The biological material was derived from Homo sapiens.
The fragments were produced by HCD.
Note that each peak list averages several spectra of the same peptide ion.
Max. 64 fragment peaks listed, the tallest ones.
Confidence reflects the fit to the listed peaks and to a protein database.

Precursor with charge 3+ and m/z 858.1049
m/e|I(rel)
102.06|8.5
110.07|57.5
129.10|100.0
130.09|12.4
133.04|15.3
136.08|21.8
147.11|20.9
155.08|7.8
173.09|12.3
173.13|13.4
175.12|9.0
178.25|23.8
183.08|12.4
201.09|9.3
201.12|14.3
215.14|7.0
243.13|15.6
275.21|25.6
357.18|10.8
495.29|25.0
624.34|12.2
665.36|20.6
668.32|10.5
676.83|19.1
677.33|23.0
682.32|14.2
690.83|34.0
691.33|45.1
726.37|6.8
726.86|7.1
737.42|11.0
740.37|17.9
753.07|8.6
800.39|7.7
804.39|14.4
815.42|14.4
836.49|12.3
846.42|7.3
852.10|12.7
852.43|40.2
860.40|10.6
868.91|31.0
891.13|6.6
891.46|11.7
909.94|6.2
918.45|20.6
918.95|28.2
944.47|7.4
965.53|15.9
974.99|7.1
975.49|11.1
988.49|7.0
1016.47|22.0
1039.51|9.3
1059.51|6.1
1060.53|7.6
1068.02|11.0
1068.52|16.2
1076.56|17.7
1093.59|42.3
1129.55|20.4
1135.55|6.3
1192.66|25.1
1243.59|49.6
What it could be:
#1 EADSGRLASELNHVQEVLEGYKK, 99%
PTMs: none
Calculated mass: 2571.2929 Da
Explained intensity: 81%
Stretches of unproven order: E1-A2, S4-A8, S9-E10
Fragment ions: {"102.06": "a1", "110.07": "imm. H", "129.10": "y1-18", "130.09": "y1-17", "136.08": "imm. Y", "147.11": "y1", "173.09": "a2", "183.08": "b2-18", "201.09": "b2", "215.14": "internal EL-28", "243.13": "internal EL", "275.21": "y2", "357.18": "internal ELN", "495.29": "y4", "624.34": "y5", "665.36": "y11^2", "682.32": "b13-17^2", "690.83": "b13^2", "691.33": "b13^2+i", "737.42": "y6", "740.37": "b14^2", "753.07": "y20^3", "800.39": "b8", "804.39": "b15^2", "836.49": "y7", "852.10": "precursor-18^3", "852.43": "precursor-17^3", "860.40": "b16-17^2", "868.91": "b16^2", "909.94": "b17-17^2", "918.45": "b17^2", "918.95": "b17^2+i", "965.53": "y8", "974.99": "b18^2", "975.49": "b18^2+i", "1016.47": "b10", "1039.51": "b19^2", "1059.51": "b20-17^2", "1068.02": "b20^2", "1068.52": "b20^2+i", "1076.56": "y9-17", "1093.59": "y9", "1129.55": "b11", "1192.66": "y10", "1243.59": "b12"}